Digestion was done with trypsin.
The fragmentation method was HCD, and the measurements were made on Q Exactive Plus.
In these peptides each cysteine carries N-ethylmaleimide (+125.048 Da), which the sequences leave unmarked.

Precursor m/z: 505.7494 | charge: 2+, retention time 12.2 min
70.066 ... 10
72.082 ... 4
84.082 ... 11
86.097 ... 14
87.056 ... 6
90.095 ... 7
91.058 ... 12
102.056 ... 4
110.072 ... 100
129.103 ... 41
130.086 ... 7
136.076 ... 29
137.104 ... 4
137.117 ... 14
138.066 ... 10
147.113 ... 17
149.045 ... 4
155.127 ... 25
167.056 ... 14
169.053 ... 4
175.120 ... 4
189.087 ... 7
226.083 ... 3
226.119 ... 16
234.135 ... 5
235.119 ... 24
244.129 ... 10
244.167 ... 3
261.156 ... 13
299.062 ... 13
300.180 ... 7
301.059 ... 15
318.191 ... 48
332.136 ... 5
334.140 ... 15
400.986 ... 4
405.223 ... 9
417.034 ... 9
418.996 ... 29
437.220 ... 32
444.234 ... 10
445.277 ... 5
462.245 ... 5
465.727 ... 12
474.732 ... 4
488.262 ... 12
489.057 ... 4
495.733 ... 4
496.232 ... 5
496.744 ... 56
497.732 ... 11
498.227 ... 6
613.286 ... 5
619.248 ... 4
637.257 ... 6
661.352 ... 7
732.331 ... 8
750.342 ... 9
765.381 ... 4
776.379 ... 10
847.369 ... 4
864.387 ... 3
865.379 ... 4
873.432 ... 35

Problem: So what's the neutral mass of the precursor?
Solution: 1009.484 Da. Working: subtract the proton mass 1.00728 from the m/z, then multiply by 2.

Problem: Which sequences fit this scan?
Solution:
1. HPDSEALNK: almost certain, 99%

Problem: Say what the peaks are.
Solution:
  110.072 Imm-H
  496.744 precursor-H2O 2+
  129.103 y1-H2O
  873.432 y8
  437.220 y8 2+
  235.119 b2
  147.113 y1
  86.097 Imm-L/I
  261.156 y2
  84.082 Imm-K-NH3
  70.066 Imm-P
  776.379 y7
  244.129 y2-NH3
  750.342 b7
  732.331 b7-H2O
  661.352 y6
  130.086 y1-NH3
  87.056 Imm-N
  637.257 b6
  445.277 y4
  332.136 b3-H2O
  613.286 int. PDSEAL
  619.248 b6-H2O
  102.056 Imm-E
  864.387 b8

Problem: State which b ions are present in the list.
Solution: b2, b6, b7 and b8.

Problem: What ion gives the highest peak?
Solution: That's Imm-H at m/z 110.072, in other words the immonium ion of histidine.